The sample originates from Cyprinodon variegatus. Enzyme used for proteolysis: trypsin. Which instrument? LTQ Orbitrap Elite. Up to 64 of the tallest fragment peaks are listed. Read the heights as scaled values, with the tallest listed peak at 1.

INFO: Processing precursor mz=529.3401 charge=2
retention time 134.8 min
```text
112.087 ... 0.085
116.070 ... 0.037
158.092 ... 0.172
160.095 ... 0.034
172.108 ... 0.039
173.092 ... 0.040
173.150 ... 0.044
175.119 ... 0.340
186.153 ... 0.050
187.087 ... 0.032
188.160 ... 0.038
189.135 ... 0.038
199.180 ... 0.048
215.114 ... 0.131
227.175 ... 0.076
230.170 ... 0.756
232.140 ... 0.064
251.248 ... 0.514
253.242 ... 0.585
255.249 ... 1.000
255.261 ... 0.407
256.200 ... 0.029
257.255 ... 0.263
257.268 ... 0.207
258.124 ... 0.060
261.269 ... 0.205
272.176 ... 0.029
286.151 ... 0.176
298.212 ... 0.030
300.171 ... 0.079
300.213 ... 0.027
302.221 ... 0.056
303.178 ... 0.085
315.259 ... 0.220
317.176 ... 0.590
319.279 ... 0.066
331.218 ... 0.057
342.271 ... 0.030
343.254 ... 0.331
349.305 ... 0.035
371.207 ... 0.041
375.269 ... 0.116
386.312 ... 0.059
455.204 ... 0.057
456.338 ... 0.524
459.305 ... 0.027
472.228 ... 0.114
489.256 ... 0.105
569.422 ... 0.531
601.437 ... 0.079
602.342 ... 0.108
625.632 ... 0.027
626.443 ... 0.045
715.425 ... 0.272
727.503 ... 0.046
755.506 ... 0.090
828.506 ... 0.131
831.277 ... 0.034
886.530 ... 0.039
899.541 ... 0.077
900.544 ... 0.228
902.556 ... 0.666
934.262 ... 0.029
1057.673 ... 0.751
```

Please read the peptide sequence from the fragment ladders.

Precursor m/z = 529.3401, charge = 2+, neutral mass = 1056.666 Da.

Here is the y series, read from the C-terminus and starting from water plus a proton (19.018):
y1 175.119: +156.101 = R
y2 232.140: +57.021 = G
y3 303.178: +71.038 = A
y4 489.256: +186.078 = W
y5 602.342: +113.086 = L/I
y6 715.425: +113.083 = L/I
From the last y ion to the intact peptide (MH+): 342.25 = L/I with the terminal +229.16

For the b series, read from the N-terminus and start from a proton (1.007):
b1 343.254: +342.247 = L/I with the terminal +229.16
b2 456.338: +113.084 = L/I
b3 569.422: +113.084 = L/I
b4 755.506: +186.084 = W
Final b -> MH+ less water: 284.16 = a gap that could be Q + R

[+229.1629]-ILLWAGR matches; calculated mass 1056.665 Da. Telling L from I takes more than these masses.

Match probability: 0.99
Assigned peaks: immonium R-NH3 (112.087), y1-NH3+ (158.092), y1+ (175.119), y2-NH3+ (215.114), tag ion (230.170), y2+ (232.140), y3-NH3+ (286.151), y3+ (303.178), a1+ (315.259), b1+ (343.254), internal-LWA (371.207), b2+ (456.338), y4-NH3+ (472.228), y4+ (489.256), b3+ (569.422), y5+ (602.342), y6+ (715.425), a4+ (727.503), b4+ (755.506), precursor+ (1057.673)